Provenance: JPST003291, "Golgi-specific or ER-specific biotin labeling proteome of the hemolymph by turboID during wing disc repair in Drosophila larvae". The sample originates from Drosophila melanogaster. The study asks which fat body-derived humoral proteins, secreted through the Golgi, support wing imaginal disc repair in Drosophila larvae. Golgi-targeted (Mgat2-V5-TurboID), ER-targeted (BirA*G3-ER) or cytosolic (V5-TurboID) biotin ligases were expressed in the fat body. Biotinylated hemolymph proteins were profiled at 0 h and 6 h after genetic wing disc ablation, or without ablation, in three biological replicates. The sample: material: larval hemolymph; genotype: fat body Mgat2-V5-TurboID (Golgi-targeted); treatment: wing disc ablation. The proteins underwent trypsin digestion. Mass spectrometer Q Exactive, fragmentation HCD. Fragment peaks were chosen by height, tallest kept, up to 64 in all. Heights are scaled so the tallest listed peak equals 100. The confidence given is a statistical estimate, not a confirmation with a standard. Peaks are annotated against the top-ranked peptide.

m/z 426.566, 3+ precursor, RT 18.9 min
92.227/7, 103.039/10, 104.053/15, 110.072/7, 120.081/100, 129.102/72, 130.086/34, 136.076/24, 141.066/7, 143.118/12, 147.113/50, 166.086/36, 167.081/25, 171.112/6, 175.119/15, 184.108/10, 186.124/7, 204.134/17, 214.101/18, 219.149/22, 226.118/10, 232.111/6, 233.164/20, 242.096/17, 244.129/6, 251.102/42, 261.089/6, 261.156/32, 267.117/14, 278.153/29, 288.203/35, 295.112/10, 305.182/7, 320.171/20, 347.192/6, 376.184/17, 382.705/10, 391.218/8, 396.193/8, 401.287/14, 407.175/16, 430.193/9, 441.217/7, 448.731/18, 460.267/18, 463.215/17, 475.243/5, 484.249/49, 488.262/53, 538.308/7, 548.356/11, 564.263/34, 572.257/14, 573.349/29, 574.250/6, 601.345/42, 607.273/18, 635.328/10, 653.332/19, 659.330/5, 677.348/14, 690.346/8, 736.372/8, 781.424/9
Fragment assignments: 147.113 -> y1 +K | 204.134 -> y2 +G | 261.156 -> y3 +G | 376.184 -> y4 +D | 463.215 -> y5 +S | 232.111 -> y5(2+) | 564.263 -> y6 +T | 677.348 -> y7 +L | 320.171 -> b2 +RY | 488.262 -> b4 +PA | 601.345 -> b5 +L | 129.102 -> y1-18 | 130.086 -> y1-17 | 186.124 -> y2-18 | 244.129 -> y3-17 | 659.330 -> y7-18 | 460.267 -> a4 | 573.349 -> a5 | 136.076 -> Y immonium
Best match: RYPALLTSDGGK
Confidence in the match: 99%
Mods: none; Bonds covered: 9 of 11; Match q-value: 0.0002; Neutral mass: 1276.676 Da